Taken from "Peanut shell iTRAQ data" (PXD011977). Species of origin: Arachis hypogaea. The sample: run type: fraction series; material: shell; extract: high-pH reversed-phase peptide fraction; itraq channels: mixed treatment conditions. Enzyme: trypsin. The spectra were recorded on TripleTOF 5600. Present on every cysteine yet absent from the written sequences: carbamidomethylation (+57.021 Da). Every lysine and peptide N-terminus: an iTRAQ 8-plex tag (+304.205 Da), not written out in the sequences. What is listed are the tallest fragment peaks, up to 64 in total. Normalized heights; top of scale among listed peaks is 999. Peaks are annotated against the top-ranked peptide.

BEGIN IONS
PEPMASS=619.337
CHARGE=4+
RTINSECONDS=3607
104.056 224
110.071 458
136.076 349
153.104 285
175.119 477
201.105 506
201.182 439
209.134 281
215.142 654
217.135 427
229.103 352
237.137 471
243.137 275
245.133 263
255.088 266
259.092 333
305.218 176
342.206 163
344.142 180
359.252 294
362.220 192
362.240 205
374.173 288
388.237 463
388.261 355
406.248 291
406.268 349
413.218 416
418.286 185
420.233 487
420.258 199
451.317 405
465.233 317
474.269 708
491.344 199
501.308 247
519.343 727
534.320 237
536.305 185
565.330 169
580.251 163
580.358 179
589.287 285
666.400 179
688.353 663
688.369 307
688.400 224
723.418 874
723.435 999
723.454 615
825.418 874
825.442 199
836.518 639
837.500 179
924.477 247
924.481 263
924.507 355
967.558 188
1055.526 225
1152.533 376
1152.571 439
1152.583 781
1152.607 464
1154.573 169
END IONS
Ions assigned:
  175.119 y1
  474.269 y4
  589.287 y5
  688.369 y6
  825.418 y7
  413.218 y7 2+
  924.481 y8
  1055.526 y9
  1152.583 y10
  406.268 b1
  519.343 b2
  666.400 b3
  723.435 b4
  836.518 b5
  967.558 b6
  491.344 a2
  344.142 internal DDL
  374.173 internal MLE
  110.071 immonium H
Best match: TLFGLMLEIPMVHVDDLAR (prob. 99%)
Modified residues: only the fixed ones
Molecular formula: C105[13C]7H184N27[15N]O30S2
Theoretical neutral mass: 2473.3380 Da
Bonds covered: 14 of 18
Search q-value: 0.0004
Taxon: Arachis hypogaea
Neutral mass: 2473.319 Da
Residues whose order the peaks leave open: L7-I9, D16-A18